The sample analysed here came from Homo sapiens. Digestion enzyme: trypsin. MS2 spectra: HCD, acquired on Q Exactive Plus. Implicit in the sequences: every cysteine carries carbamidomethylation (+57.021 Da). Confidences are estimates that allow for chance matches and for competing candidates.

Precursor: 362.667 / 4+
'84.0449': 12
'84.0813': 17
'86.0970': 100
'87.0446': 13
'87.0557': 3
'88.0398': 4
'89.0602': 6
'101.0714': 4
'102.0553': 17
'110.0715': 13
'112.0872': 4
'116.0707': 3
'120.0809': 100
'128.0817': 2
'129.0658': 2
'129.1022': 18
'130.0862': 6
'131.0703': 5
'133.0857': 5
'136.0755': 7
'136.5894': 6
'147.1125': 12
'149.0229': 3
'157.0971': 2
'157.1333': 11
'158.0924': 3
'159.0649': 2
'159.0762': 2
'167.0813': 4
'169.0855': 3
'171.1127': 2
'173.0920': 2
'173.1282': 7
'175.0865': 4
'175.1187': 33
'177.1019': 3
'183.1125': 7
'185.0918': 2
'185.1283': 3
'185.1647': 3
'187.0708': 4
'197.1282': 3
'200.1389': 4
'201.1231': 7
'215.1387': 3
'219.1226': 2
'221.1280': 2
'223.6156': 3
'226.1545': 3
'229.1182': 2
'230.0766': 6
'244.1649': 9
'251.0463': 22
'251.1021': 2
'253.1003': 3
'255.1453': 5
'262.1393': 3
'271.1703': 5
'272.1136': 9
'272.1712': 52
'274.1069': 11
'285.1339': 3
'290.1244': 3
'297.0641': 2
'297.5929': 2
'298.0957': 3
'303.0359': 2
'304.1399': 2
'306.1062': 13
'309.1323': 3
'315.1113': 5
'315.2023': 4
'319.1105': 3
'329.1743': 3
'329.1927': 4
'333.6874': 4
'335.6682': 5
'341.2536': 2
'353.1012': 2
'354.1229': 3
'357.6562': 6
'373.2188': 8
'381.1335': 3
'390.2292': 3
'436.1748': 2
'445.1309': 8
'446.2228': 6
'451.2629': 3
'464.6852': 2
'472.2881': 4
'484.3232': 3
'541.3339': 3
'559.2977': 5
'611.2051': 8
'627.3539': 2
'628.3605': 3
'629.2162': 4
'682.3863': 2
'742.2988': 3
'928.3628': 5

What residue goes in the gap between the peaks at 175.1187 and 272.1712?
Observed 97.0525, residue mass 97.0528, matched to proline (P).

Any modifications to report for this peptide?
Yes, oxidation on M1.

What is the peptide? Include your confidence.
M[Oxidation]CHPSIEGFTPR (confidence 99%)

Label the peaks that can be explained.
y1 = 175.12, y2 = 272.17, y2++ = 136.59, y3 = 373.22, b3 = 445.13, b5 = 629.22, b5++ = 315.11, b6 = 742.30, b7++ = 436.17, b8 = 928.36, b8++ = 464.69, y1-NH3 = 158.09, y2-NH3 = 255.15, y5-H2O = 559.30, b3-CH4SO = 381.13, b5-H2O = 611.21, b5-H2O++ = 306.11, internal PS-CO = 157.10, internal EG-CO = 159.08, internal PS-H2O = 167.08, internal SI-CO = 173.13, internal SI-H2O = 183.11, internal PS = 185.09, internal EG = 187.07, internal SI = 201.12, internal CH = 298.10, imm(E-H2O) = 84.04, imm(L/I) = 86.10, imm(E) = 102.06, imm(H) = 110.07, imm(R-NH3) = 112.09, imm(F) = 120.08

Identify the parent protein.
Carbamoyl-phosphate synthase [ammonia], mitochondrial (CPS1, P31327), residues 815 to 826.

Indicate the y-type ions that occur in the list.
y1, y2 and y3.

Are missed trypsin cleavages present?
Count: 0.